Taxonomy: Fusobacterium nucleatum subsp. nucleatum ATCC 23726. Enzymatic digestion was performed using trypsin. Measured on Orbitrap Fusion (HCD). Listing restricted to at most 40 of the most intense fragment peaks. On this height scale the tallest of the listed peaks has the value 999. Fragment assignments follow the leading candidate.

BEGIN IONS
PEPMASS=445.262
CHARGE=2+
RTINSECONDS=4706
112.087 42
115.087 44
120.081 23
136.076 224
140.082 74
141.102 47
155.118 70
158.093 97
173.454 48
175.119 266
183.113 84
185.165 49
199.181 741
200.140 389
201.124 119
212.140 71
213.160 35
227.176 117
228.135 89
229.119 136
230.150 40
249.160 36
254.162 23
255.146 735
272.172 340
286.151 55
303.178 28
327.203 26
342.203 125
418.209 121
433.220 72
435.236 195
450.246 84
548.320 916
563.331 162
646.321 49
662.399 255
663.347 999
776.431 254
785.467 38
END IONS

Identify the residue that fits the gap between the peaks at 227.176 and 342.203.
The residue mass of aspartate (D) is 115.027, which matches the gap of 115.027.

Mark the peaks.
  175.119 y_1
  272.172 y_2
  435.236 y_3
  548.320 y_4
  663.347 y_5
  776.431 y_6
  227.176 b_2
  342.203 b_3
  158.093 y_1-NH3
  254.162 y_2-H2O
  255.146 y_2-NH3
  418.209 y_3-NH3
  646.321 y_5-NH3
  199.181 a_2
  201.124 internal-LD-CO
  229.119 internal-LD
  112.087 imm R-NH3
  136.076 imm Y

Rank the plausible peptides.
LLDLYPR, 99%
Probable co-eluting peptide: NIVIFGAR (2+, m/z 445.27): b_2 228.135, y_3 303.178, b_3 327.203, y_4 450.246, y_5 563.331, y_6 662.399